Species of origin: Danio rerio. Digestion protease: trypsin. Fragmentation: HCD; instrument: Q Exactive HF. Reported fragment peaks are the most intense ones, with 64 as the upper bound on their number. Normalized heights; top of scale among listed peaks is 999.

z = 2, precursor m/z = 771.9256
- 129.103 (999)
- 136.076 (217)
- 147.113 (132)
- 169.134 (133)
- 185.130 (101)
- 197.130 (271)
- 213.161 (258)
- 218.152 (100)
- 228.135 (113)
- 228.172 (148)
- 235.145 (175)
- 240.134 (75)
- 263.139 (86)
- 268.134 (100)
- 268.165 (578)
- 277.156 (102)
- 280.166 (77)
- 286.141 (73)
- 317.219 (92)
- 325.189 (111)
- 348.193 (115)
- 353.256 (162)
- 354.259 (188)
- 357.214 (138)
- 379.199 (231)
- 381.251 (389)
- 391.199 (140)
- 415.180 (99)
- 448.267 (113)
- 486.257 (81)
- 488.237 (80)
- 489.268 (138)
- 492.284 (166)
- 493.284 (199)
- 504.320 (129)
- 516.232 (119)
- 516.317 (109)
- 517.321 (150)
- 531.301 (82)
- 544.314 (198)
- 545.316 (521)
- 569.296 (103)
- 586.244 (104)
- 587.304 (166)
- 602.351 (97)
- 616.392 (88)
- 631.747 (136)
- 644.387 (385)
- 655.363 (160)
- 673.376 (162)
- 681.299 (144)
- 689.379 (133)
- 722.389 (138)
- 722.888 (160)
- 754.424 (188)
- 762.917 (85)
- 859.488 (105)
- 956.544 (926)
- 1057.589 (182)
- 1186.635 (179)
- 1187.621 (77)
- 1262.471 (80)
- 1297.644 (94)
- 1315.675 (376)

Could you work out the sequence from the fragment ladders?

The 2+ precursor ion, m/z 771.9256, has neutral mass 1541.837 Da.

The y series goes from the C-terminus, and its starting value is water plus a proton (19.018):
y1 147.113: +128.095 = K
y2 218.152: +71.039 = A
y3 317.219: +99.067 = V
y5 489.268: +172.049 = a gap (could be D + G, in either order)
y6 602.351: +113.083 = L/I
y7 689.379: +87.028 = S
y9 859.488: +170.109 = a gap (could be A + V, or G + L/I, in either order)
y10 956.544: +97.056 = P
y11 1057.589: +101.045 = T
y12 1186.635: +129.046 = E
y13 1315.675: +129.040 = E
Gap from the last y ion to MH+: 227.17 = a gap (could be K + V, in either order)

The b ions, taken from the N-terminus, build up from a proton (1.007):
b2 228.172: +227.165 = a gap (could be K + V, in either order)
b3 357.214: +129.042 = E
b4 486.257: +129.043 = E
b5 587.304: +101.047 = T

So far the sequence reads [gap 227.165]EETP[gap 170.109]SL[gap 172.049]VAK, with masses in place of the unread parts. Leu and Ile weigh the same, so both are written L.

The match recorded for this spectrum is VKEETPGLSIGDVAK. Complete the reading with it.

227.165 = VK (calculated 227.163)
170.109 = GL (calculated 170.106)
172.049 = GD (calculated 172.048)
Its calculated mass is 1541.830 Da, and the precursor gives 1541.837.

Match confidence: high
Assigned peaks: 147.113 y1 +K | 218.152 y2 +A | 317.219 y3 +V | 489.268 y5 +GD | 602.351 y6 +I | 689.379 y7 +S | 859.488 y9 +GL | 956.544 y10 +P | 1057.589 y11 +T | 1186.635 y12 +E | 1315.675 y13 +E | 722.389 y14++ +K | 228.172 b2 +VK | 357.214 b3 +E | 486.257 b4 +E | 587.304 b5 +T | 129.103 y1-H2O | 569.296 b5-H2O | 762.917 precursor-H2O++ | 268.165 int. PGL | 286.141 int. IGD | 488.237 int. KEET | 722.888 y14++ iso1